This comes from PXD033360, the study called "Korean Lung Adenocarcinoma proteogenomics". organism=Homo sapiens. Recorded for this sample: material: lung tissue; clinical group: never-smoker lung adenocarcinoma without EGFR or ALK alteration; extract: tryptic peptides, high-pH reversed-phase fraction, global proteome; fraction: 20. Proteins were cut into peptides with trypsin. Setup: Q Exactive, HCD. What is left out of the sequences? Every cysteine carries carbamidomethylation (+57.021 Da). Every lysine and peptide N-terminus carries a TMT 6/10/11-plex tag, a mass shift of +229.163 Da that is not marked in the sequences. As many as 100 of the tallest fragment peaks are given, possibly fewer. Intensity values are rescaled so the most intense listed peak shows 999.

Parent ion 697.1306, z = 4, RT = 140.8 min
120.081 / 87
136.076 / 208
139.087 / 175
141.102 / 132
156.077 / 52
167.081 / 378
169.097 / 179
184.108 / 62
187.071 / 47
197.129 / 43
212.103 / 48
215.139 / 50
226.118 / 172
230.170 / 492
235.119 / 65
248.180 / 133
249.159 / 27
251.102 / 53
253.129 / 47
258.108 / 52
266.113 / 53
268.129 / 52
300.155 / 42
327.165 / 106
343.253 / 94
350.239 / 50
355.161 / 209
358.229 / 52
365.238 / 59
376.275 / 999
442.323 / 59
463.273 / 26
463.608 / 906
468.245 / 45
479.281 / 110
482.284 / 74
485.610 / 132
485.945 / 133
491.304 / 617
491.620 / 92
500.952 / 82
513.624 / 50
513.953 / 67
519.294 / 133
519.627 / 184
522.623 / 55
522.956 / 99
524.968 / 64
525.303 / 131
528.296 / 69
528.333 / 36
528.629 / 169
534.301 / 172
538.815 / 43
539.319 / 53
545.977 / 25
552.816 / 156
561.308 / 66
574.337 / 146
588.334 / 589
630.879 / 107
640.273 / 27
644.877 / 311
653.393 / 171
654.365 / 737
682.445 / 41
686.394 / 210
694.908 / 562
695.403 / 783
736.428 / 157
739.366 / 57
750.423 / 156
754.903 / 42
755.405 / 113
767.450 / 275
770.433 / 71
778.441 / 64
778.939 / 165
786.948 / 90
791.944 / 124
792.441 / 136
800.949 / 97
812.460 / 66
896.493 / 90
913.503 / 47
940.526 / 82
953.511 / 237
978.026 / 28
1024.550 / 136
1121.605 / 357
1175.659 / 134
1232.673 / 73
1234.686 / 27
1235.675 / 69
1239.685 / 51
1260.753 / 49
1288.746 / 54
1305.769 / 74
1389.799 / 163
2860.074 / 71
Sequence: LVTREEFAIM(+15.99)QTPAGELYDK, probability 90%
Modifications: oxidation on M10
Elemental formula: C119[13C]8H203N27[15N]2O38S
Calculated mass: 2784.4774 Da
Matched intensity: 45%
Cleavages seen: 15 of 19
Protein match: Stalled ribosome sensor GCN1 (GCN1, Q92616)
Residues: 757-776
Species: Homo sapiens
Precursor neutral mass: 2784.493 Da
Residues whose order the peaks leave open: T3-R4, M10-T12
Peak labels: 120.081 -> imm(F), 136.076 -> imm(Y), 226.118 -> int. PAG, 230.170 -> intact tag, 258.108 -> int. AGE, 300.155 -> int. GEL, 327.165 -> int. QTP, 343.253 -> b(1), 350.239 -> b(4)²⁺, 355.161 -> int. PAGE, 376.275 -> y(1), 442.323 -> b(2), 468.245 -> int. PAGEL, 479.281 -> b(6)²⁺, 491.304 -> y(2), 552.816 -> b(7)²⁺, 561.308 -> y(8)²⁺, 588.334 -> b(8)²⁺, 644.877 -> b(9)²⁺, 654.365 -> y(3), 682.445 -> b(4)-NH3, 750.423 -> y(4)-NH3, 767.450 -> y(4), 896.493 -> y(5), 940.526 -> b(6)-NH3, 953.511 -> y(6), 1024.550 -> y(7), 1121.605 -> y(8), 1175.659 -> b(8), 1260.753 -> a(9), 1288.746 -> b(9)